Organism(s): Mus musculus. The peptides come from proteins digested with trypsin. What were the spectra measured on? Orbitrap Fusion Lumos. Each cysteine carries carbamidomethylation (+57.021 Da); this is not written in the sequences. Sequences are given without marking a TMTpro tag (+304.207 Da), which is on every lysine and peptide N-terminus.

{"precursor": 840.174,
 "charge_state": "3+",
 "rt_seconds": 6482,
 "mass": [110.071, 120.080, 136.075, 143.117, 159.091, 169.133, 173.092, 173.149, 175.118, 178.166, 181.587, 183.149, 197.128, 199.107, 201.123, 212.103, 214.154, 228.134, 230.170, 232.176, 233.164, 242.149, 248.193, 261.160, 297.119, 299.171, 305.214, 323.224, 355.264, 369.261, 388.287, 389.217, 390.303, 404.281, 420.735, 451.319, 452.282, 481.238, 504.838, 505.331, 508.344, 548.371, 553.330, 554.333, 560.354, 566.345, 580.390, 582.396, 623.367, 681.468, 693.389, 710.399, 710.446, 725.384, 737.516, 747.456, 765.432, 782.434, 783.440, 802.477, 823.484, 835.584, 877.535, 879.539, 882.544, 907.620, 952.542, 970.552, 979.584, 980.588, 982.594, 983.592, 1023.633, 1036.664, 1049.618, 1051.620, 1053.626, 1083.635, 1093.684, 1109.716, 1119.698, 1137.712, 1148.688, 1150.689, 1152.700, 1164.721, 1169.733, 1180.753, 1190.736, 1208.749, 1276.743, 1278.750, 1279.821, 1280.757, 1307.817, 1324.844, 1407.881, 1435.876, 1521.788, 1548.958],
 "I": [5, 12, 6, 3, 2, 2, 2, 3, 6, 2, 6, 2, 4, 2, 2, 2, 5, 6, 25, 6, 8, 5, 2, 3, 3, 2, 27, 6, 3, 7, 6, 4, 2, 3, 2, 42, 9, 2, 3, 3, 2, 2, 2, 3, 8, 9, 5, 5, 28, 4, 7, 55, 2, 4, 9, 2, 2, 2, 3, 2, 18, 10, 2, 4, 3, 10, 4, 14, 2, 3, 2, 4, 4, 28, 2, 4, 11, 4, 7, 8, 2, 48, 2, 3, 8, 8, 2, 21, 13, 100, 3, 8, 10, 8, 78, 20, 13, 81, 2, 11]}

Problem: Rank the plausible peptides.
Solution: KVAETAVQLFISGDK (confidence 99%)

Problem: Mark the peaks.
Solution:
- 1208.749: b6+
- 1435.876: b8+
- 1307.817: b7+
- 710.399: y4+
- 1137.712: b5+
- 451.319: y1+
- 623.367: y3+
- 1036.664: b4+
- 305.214: intact tag
- 1180.753: a6+
- 823.484: y5+
- 970.552: y6+
- 1190.736: b6-H2O+
- 1407.881: a8+
- 120.080: F immonium
- 1548.958: b9+
- 907.620: b3+
- 1279.821: a7+
- 566.345: y2+
- 737.516: b1+
- 1109.716: a5+
- 233.164: internal LF-CO
- 560.354: b5-H2O++
- 369.261: b1++
- 228.134: internal VQ
- 214.154: internal QL-CO
- 242.149: internal QL
- 389.217: internal QLF
- 1083.635: y7+
- 952.542: y6-H2O+
- 261.160: internal LF
- 201.123: internal IS
- 173.092: internal TA
- 299.171: internal AVQ
- 1119.698: b5-H2O+

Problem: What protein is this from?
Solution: Eukaryotic peptide chain release factor subunit 1 (Etf1, Q8BWY3), residues 204 to 218.